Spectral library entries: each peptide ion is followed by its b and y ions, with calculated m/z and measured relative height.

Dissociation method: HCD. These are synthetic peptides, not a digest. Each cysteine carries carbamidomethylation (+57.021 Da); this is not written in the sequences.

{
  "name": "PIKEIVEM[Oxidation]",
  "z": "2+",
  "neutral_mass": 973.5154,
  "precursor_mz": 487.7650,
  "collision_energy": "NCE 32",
  "masses": [877.470,809.477,764.386,680.434,581.366,507.248,468.282,405.242,394.164,340.721,339.239,295.096,211.144,166.053],
  "heights": [9,8,18,16,21,2,35,2,7,2,11,18,15,100],
  "ann": ["y_7","b_7","y_6","b_6","b_5","y_4","b_4","b_7 2+","y_3","b_6 2+","b_3","y_2","b_2","y_1"]
}

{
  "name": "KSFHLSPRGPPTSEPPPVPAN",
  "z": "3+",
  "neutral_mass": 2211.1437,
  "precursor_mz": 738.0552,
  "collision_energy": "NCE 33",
  "masses": [1521.781,956.507,906.973,858.447,809.920,761.394,700.378,696.873,691.377,653.357,613.346,594.325,500.262,301.151,204.098,133.061],
  "heights": [4,21,14,18,25,24,3,3,2,2,4,2,4,100,14,11],
  "ann": ["b_14","b_18 2+","b_17 2+","b_16 2+","b_15 2+","b_14 2+","b_6","b_13 2+","y_7","b_12 2+","b_5","y_6","b_4","y_3","y_2","y_1"]
}

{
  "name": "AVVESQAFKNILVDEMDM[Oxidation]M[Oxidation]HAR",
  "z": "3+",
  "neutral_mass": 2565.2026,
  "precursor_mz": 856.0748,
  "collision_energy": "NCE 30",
  "masses": [1379.575,1300.726,1266.491,1198.556,1187.642,1167.423,1149.022,1084.500,1074.558,976.955,960.515,945.469,941.436,923.353,832.420,792.313,685.352,677.286,650.867,633.749,614.314,594.325,584.215,537.783,530.250,526.702,486.256,462.180,399.224,396.660,383.215,339.147,270.181,246.156,175.119,171.113],
  "heights": [9,22,43,22,52,74,43,43,52,35,13,13,26,30,26,39,22,17,9,26,9,26,9,39,13,9,9,4,9,9,17,4,48,22,35,100],
  "ann": ["y_11","b_12","y_10","y_20 2+","b_11","y_9","y_19 2+","y_18 2+","b_10","y_16 2+","b_9","b_17 2+","y_15 2+","y_7","b_8","y_6","b_7","y_5","b_12 2+","y_10 2+","b_6","b_11 2+","y_9 2+","b_10 2+","y_4","y_8 2+","b_5","y_7 2+","b_4","y_6 2+","y_3","y_5 2+","b_3","y_2","y_1","b_2"]
}